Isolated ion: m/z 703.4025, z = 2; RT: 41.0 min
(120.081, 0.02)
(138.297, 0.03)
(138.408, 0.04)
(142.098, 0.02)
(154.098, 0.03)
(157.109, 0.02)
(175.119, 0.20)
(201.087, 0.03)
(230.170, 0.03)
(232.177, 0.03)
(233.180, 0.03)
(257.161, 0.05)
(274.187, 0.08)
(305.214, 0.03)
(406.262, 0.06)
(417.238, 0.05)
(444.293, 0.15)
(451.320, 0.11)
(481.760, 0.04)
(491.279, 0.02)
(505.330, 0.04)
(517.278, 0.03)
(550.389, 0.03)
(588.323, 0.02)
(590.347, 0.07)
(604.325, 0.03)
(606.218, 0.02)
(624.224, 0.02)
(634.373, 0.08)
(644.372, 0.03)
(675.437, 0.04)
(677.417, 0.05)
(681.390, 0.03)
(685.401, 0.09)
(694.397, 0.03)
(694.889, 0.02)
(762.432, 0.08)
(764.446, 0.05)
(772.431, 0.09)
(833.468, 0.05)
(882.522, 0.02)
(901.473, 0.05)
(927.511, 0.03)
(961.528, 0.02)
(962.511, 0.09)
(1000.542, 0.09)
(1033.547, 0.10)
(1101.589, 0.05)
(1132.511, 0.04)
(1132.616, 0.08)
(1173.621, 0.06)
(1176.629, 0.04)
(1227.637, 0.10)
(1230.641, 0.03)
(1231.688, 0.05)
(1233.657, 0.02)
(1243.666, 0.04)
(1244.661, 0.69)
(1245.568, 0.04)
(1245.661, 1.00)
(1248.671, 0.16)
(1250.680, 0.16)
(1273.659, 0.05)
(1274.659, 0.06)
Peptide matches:
#1 [TMTpro]-TVEQAEAVVR	99%
Intensity explained: 29%
Backbone bonds with an ion: 9 of 9
Organism: Mus musculus
Neutral mass: 1404.790 Da
Order not fixed by the main ion series: none
Fragment ions:
m/z 175.12: y1
m/z 444.29: y4
m/z 1033.55: b7
m/z 772.43: y7
m/z 962.51: b6
m/z 1000.54: y9
m/z 1132.62: b8
m/z 634.37: b3
m/z 762.43: b4
m/z 274.19: y2
m/z 406.26: b1
m/z 257.16: y2-17
m/z 901.47: y8
m/z 1231.69: b9
m/z 833.47: b5
m/z 505.33: b2
m/z 694.40: parent-18^2
m/z 305.21: intact tag
m/z 644.37: y6
m/z 694.89: parent-17^2
m/z 157.11: y1-18

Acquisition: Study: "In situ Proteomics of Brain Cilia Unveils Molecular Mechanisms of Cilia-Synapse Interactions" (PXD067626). Species: Mus musculus. The sample: extract: streptavidin-enriched biotinylated proteins; fraction: fraction 2. Digestion enzyme: trypsin. Fragmentation used: HCD.